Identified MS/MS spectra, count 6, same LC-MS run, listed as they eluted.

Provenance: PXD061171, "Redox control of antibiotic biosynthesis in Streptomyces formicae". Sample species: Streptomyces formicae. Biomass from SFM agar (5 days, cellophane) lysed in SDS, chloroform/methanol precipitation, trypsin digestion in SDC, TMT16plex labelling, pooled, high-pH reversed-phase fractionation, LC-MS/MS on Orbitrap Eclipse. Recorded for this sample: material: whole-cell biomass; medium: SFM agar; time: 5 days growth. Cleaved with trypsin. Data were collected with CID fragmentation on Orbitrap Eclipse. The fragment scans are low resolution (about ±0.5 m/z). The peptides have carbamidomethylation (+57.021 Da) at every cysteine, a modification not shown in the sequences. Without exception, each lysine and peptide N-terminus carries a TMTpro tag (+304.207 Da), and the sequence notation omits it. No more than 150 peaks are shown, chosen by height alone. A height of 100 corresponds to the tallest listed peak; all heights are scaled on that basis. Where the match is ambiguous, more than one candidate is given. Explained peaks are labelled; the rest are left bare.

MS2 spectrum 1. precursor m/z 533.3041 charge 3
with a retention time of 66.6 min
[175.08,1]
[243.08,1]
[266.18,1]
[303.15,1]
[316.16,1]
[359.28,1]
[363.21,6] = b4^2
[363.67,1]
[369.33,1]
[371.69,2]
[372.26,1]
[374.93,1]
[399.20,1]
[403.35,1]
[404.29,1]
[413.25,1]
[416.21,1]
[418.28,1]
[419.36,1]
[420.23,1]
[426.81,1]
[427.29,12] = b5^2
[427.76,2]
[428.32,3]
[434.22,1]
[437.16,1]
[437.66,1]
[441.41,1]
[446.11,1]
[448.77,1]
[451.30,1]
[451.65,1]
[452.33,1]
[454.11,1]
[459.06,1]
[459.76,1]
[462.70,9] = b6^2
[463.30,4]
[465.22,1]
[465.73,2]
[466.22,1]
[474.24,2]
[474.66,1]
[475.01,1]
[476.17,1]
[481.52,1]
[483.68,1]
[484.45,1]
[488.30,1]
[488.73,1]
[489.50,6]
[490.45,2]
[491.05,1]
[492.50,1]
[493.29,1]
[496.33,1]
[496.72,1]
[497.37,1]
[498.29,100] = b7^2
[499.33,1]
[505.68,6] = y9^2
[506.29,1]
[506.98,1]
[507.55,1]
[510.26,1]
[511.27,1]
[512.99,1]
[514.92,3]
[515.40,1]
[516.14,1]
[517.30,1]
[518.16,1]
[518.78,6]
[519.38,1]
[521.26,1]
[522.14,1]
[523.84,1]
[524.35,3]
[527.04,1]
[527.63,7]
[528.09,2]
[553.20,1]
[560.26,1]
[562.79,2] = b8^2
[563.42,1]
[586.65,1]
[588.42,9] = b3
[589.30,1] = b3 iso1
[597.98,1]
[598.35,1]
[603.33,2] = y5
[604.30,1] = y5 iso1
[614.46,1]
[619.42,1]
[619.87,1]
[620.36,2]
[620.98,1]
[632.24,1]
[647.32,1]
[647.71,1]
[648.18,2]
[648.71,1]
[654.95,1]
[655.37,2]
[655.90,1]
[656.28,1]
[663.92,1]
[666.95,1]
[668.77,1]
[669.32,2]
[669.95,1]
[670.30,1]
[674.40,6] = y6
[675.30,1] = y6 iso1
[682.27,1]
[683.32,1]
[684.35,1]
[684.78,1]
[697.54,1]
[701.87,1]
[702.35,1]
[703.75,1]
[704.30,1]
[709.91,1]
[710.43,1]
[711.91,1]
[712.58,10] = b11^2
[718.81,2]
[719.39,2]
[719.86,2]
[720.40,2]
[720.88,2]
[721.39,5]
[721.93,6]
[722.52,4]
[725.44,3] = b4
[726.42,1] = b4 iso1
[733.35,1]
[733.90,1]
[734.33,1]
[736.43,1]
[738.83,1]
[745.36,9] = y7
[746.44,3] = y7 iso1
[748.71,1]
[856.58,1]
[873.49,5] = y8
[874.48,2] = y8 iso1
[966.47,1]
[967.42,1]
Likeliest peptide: ALVHQAAEALDR
Confidence: secure, 99%
Also possible: n/a
Molecular formula: C63[13C]7H117N19[15N]2O21; Theoretical neutral mass: 1596.8908 Da; Intensity explained: 57%; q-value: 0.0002; Observed mass: 1596.890 Da

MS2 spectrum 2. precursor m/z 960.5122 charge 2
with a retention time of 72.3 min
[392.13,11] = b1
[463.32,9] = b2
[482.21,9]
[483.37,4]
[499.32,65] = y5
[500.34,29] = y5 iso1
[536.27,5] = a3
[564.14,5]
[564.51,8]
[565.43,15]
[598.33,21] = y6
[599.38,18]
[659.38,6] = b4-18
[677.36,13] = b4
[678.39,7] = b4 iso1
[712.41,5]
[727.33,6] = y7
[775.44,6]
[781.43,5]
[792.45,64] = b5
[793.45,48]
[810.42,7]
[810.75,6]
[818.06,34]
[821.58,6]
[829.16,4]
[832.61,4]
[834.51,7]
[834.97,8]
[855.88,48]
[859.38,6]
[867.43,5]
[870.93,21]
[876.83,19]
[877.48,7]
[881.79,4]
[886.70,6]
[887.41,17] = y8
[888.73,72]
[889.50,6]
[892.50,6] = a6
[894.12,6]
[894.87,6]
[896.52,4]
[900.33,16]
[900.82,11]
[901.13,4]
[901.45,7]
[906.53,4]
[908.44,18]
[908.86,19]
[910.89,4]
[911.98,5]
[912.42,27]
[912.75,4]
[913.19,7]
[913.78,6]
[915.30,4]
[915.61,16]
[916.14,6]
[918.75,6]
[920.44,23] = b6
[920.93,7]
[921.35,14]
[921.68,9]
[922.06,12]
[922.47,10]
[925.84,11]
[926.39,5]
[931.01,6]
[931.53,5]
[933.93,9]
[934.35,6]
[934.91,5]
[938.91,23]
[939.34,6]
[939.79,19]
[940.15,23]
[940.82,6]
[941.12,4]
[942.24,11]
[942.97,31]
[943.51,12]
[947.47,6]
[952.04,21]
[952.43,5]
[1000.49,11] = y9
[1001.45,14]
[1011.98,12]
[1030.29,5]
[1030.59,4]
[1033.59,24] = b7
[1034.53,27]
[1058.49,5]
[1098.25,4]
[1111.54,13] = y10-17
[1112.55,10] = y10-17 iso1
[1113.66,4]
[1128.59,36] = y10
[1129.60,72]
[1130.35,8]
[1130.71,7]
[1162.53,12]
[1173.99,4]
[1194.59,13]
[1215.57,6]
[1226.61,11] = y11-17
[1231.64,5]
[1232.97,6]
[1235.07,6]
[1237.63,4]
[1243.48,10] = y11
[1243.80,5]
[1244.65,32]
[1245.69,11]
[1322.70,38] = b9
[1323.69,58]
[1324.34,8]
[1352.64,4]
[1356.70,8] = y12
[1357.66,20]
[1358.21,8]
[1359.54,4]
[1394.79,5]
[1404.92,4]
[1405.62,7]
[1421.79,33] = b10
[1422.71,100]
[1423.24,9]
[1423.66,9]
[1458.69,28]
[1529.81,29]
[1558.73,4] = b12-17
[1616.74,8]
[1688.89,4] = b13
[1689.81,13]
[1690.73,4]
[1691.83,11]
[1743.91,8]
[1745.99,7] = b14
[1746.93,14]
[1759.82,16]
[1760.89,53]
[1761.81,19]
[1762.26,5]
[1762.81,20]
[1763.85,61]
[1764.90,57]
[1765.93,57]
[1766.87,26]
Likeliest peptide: SATIDQICEVPGIGR
Confidence: secure, 99%
Also possible: n/a
Molecular formula: C75[13C]7H139N21[15N]2O27S; Theoretical neutral mass: 1919.0107 Da; Intensity explained: 22%; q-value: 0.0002; Observed mass: 1919.010 Da

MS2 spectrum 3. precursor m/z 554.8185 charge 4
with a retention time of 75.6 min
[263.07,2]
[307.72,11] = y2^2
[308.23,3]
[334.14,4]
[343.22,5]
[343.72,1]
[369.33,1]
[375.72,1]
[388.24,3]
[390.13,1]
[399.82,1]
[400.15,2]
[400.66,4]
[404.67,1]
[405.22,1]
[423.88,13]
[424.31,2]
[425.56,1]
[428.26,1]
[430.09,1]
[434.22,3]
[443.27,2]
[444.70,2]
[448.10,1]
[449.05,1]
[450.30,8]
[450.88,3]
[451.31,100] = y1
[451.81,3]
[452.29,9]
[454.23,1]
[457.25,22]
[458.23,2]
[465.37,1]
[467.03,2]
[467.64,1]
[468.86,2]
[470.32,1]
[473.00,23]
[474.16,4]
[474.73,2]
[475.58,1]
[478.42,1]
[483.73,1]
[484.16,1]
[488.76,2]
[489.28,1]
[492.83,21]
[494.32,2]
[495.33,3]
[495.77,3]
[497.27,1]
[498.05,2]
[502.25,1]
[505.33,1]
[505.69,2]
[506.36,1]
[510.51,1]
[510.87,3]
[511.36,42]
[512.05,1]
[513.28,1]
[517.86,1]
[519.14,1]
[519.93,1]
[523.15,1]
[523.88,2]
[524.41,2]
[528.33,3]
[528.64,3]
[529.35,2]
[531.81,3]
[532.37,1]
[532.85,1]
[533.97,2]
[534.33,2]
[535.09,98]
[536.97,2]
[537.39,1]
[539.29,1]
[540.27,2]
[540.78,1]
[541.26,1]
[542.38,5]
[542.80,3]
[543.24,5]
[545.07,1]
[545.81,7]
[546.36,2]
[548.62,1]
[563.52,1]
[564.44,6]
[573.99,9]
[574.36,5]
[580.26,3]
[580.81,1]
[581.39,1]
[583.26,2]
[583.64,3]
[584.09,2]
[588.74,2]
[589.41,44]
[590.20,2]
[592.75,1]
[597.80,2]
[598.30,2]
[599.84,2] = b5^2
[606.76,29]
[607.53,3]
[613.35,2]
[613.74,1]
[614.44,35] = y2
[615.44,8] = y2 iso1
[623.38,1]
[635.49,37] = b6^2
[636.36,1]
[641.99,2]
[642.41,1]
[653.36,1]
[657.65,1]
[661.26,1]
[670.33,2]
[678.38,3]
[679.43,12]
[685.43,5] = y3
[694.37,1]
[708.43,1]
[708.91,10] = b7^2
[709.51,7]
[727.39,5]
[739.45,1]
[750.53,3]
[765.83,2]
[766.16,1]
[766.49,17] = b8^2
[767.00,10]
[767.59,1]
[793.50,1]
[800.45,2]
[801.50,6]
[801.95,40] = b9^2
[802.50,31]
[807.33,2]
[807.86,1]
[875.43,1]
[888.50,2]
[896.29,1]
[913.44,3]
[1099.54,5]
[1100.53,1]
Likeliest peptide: KAFQDAFDAYK
Confidence: secure, 99%
Also possible: n/a
Molecular formula: C85[13C]21H161N17[15N]6O27; Theoretical neutral mass: 2215.2459 Da; Intensity explained: 30%; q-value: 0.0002; Observed mass: 2215.245 Da

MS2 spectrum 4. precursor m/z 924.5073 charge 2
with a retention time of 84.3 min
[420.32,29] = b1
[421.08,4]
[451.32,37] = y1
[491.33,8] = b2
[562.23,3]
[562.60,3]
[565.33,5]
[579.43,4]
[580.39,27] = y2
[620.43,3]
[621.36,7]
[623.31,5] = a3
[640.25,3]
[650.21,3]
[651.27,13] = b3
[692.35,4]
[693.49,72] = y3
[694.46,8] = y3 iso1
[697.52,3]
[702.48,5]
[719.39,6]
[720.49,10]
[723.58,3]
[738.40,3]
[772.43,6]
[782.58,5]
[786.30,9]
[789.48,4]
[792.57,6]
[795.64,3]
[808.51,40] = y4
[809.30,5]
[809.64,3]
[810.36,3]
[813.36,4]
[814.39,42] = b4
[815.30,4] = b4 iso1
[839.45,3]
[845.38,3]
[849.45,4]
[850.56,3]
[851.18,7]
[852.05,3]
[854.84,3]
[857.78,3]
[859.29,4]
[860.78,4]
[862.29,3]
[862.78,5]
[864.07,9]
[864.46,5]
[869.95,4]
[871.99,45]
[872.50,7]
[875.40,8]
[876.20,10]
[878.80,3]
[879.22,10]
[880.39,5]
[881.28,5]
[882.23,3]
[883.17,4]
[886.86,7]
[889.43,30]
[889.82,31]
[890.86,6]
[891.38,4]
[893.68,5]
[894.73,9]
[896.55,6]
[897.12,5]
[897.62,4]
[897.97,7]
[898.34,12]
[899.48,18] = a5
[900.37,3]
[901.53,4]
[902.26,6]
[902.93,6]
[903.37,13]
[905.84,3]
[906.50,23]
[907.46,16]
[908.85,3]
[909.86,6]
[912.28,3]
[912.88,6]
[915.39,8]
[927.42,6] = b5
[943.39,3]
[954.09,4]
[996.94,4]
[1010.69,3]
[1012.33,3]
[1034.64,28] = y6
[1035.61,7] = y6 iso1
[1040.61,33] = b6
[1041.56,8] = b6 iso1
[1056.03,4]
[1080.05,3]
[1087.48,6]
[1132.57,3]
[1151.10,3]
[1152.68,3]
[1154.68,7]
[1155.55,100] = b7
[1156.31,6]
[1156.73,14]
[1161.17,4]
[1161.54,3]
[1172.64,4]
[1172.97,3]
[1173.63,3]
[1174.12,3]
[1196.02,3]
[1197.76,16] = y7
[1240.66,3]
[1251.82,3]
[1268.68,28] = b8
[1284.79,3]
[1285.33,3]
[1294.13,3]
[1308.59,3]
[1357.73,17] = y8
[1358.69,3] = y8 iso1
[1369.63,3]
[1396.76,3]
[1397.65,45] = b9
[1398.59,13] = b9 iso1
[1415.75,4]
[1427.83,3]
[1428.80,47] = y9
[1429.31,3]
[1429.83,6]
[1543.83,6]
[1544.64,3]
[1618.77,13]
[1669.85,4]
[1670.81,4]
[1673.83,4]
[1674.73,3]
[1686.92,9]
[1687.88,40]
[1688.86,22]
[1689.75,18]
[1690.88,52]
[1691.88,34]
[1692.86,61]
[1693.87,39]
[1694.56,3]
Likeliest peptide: DACYILDLEK
Confidence: secure, 99%
Also possible: n/a
Molecular formula: C70[13C]14H136N14[15N]4O25S; Theoretical neutral mass: 1846.9996 Da; Intensity explained: 41%; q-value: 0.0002; Observed mass: 1847.000 Da

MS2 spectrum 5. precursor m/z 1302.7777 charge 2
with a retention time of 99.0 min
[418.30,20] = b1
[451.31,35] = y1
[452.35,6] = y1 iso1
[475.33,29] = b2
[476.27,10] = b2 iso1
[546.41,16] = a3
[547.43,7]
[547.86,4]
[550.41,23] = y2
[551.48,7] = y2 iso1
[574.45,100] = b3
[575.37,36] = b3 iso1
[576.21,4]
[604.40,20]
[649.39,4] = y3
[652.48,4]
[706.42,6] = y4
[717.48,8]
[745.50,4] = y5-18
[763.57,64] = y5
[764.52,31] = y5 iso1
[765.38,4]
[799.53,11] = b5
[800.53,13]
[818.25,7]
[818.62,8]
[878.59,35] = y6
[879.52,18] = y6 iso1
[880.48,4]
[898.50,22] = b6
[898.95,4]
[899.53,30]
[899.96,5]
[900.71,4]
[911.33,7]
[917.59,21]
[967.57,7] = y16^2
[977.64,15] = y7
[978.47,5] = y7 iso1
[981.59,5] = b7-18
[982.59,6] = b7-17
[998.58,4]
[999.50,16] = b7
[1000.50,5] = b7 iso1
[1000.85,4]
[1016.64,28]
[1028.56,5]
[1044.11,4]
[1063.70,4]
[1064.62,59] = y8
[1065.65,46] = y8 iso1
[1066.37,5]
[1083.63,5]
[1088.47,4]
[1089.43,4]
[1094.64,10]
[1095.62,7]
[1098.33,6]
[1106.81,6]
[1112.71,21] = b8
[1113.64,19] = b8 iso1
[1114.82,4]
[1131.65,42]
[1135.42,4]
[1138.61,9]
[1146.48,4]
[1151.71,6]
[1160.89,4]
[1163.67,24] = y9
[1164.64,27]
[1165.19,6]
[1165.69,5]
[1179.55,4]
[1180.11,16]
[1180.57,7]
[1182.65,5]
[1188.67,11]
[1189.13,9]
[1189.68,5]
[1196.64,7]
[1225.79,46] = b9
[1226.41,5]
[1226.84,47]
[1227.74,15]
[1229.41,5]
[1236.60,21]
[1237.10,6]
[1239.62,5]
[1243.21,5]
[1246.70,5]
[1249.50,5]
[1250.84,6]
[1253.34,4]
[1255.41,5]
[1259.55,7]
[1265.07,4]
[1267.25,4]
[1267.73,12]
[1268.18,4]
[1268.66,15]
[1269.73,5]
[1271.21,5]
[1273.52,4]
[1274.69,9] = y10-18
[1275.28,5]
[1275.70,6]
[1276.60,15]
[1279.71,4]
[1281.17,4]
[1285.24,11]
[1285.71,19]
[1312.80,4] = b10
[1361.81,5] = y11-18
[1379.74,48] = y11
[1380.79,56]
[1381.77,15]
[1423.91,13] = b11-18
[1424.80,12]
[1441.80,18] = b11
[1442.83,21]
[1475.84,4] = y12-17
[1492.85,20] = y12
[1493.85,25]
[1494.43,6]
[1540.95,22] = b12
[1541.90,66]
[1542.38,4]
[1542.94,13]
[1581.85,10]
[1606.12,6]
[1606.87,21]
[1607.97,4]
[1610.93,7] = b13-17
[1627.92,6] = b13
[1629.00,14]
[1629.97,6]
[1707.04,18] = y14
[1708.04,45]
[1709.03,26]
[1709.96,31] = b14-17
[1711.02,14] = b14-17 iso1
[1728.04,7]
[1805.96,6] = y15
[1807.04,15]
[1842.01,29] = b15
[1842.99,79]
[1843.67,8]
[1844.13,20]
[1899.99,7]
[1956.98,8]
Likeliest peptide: LGVPQVTLLSEVSVDGGVVK
Confidence: secure, 99%
Also possible: n/a
Molecular formula: C105[13C]14H204N24[15N]4O35; Theoretical neutral mass: 2603.5395 Da; Intensity explained: 46%; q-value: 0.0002; Observed mass: 2603.541 Da

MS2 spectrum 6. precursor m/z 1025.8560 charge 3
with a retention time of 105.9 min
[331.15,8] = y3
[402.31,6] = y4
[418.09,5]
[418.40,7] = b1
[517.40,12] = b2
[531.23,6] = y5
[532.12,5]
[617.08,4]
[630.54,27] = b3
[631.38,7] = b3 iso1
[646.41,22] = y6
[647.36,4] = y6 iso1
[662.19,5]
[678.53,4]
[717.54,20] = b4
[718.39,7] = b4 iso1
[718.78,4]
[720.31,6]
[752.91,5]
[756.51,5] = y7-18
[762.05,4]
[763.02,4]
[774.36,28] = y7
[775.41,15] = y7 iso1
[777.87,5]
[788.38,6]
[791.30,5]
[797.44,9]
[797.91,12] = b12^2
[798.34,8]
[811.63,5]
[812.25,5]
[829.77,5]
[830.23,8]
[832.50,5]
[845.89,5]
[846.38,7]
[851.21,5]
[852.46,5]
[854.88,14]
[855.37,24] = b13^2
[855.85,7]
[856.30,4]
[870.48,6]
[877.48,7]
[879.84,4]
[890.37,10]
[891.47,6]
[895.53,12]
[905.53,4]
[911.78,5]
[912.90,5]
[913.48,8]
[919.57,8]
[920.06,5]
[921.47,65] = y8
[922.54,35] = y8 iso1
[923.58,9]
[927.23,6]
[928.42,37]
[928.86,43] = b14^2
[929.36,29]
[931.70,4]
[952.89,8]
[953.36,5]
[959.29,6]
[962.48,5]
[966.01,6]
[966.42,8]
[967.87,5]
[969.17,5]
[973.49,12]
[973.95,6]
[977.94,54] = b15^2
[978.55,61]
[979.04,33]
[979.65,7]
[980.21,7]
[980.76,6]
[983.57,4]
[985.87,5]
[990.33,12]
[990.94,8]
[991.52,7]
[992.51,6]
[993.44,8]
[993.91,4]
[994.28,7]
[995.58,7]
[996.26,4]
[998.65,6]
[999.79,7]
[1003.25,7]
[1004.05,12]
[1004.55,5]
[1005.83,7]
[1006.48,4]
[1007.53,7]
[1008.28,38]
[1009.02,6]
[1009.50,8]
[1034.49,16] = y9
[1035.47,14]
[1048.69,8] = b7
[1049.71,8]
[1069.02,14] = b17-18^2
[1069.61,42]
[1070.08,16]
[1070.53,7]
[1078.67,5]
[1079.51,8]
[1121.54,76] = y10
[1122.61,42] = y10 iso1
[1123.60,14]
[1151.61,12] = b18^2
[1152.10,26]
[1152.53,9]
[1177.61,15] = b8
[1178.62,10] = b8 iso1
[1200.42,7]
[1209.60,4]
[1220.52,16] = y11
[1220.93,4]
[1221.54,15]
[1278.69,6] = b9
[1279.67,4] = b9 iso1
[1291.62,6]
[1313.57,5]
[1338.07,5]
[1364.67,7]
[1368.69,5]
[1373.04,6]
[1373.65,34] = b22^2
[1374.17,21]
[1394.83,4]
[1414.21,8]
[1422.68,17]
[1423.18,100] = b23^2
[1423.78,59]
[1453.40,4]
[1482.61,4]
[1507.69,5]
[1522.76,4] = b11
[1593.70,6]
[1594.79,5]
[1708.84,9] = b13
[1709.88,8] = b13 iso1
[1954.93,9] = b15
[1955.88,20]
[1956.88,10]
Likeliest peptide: LVLSPYAETDEADFVSLFQDEAVGR
Confidence: secure, 99%
Also possible: n/a
Molecular formula: C132[13C]7H212N30[15N]2O46; Theoretical neutral mass: 3074.5409 Da; Intensity explained: 43%; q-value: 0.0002; Observed mass: 3074.546 Da